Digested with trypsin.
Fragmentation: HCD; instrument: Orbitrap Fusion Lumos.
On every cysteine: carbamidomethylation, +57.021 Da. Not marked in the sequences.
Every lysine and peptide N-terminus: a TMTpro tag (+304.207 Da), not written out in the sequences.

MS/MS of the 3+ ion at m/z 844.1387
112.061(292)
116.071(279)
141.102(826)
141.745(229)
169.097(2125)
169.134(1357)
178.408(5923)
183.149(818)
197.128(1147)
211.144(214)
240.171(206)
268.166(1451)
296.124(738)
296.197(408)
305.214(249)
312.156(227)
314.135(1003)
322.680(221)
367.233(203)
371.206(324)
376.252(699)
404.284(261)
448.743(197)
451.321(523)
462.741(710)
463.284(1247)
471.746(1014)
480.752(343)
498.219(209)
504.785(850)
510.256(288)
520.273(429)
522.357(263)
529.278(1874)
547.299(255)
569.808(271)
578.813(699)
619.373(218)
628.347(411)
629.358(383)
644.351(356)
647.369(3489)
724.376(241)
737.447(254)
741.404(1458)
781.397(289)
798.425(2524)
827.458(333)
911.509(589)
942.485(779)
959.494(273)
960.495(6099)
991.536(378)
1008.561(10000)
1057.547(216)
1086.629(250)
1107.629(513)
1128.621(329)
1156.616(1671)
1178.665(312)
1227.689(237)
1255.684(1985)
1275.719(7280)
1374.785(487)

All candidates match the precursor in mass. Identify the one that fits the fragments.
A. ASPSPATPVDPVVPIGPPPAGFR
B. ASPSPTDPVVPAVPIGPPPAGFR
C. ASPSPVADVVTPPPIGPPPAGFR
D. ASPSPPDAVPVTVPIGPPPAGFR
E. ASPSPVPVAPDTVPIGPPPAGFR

ASPSPTDPVVPAVPIGPPPAGFR, option B. The counts of b and y ions that match are 13 for A, 20 for B, 14 for C, 13 for D and 13 for E.

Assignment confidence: secure
Annotated peaks: internal PA-CO 141.102, internal PA 169.097, internal PV-CO 169.134, internal PI-CO 183.149, internal PV 197.128, internal PI 211.144, internal VPA 268.166, internal PTD-H2O 296.124, internal PVV 296.197, intact tag 305.214, internal DPV 312.156, internal PTD 314.135, y6^2 322.680, internal VVPA 367.233, y7^2 371.206, b1 376.252, b2 463.284, internal PSPTD 498.219, y10^2 504.785, internal PTDPV 510.256, y5 547.299, a4 619.373, b4-H2O 629.358, y6 644.351, b4 647.369, y7-NH3 724.376, y7 741.404, y8-NH3 781.397, y8 798.425, b6-H2O 827.458, y9 911.509, b7-H2O 942.485, b7 960.495, y10-NH3 991.536, y10 1008.561, b8 1057.547, y11 1107.629, a9 1128.621, b9 1156.616, y12 1178.665, a10 1227.689, b10 1255.684, y13 1275.719, y14 1374.785